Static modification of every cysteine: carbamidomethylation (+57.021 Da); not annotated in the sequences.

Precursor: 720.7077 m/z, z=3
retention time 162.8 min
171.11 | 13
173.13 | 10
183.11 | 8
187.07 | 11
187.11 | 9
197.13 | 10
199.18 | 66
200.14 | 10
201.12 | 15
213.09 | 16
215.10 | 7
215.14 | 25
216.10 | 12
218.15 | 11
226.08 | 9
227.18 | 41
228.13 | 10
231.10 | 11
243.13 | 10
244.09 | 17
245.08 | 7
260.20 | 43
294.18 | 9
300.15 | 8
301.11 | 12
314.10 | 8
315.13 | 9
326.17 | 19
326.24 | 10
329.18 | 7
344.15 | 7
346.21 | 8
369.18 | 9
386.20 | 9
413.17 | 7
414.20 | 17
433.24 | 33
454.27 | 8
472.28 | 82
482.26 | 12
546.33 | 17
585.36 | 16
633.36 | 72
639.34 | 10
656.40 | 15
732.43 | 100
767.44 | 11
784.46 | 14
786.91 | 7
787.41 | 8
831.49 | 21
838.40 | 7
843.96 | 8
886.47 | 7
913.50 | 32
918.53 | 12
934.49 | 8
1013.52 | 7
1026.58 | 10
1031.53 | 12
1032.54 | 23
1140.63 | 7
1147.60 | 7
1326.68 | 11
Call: LIVDESINEDNSVVSLSQAK (0.99)
Mods: none; Monoisotopic mass: 2159.0958 Da; Precursor mass error: +2.5 ppm; Intensity explained: 48%; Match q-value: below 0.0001; Source protein: Transitional endoplasmic reticulum ATPase (vcp, Q7ZU99); Protein positions: 26-45; Protein's organism: Danio rerio; Stretches of unproven order: D4-E9, D10-N11, A19-K20
Peak labels: 218.15 [y2], 346.21 [y3], 433.24 [y4], 546.33 [y5], 633.36 [y6], 732.43 [y7], 831.49 [y8], 918.53 [y9], 1147.60 [y11], 227.18 [b2], 326.24 [b3], 1013.52 [b9], 200.14 [y2-H2O], 201.12 [y2-NH3], 329.18 [y3-NH3], 639.34 [b6-H2O], 199.18 [a2], 187.11 [int(SV)], 215.10 [int(VD)], 216.10 [int(SQ)], 226.08 [int(NE-H2O)], 228.13 [int(IN)], 244.09 [int(NE)], 245.08 [int(DE)], 344.15 [int(VDE)]
Another precursor seems to contribute: IGENLEQALPDLK (2+), giving 171.11 [b2], 260.20 [y2], 300.15 [b3], 414.20 [b4], 472.28 [y4], 585.36 [y5], 656.40 [y6], 784.46 [y7], 913.50 [y8], 1026.58 [y9], 1140.63 [y10], 1326.68 [y12]

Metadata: The biological source of the sample is Danio rerio. Proteomics of whole brain homogenates from zebrafish larvae carrying the gabra1 sa43718 nonsense allele compared with wildtype siblings. Pools of nine brains per genotype with two biological replicates were analysed to find proteins with abnormal expression after loss of gabra1 function. Experimental condition: material: whole brain homogenate. Proteins were subjected to digestion with trypsin. The data come from Q Exactive.